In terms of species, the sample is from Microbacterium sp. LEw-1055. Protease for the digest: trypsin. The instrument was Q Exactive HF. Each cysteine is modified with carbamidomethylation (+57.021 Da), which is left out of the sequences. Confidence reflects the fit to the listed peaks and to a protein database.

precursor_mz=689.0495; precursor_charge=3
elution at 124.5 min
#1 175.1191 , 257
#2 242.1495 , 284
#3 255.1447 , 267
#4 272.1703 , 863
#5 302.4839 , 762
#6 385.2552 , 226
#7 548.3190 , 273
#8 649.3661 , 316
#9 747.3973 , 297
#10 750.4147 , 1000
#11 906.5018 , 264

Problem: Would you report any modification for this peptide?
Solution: Modifications to report: none.

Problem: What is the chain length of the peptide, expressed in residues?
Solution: Residue count: 19.

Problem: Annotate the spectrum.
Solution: [(175.1191, "y1"), (272.1703, "y2"), (385.2552, "y3"), (548.3190, "y4"), (649.3661, "y5"), (750.4147, "y6"), (906.5018, "y8"), (242.1495, "b2"), (747.3973, "b7"), (255.1447, "y2-NH3")]

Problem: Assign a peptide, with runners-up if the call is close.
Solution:
1. QLALYSALIDAGVTTYIPR | 0.99

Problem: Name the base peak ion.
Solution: m/z 750.4147 is y6: the last 6 residues (TTYIPR), charge 1+.

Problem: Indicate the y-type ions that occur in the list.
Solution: y1, y2, y3, y4, y5, y6 and y8.

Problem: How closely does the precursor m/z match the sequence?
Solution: From the calculated m/z, 689.0491, an error of +0.5 ppm follows.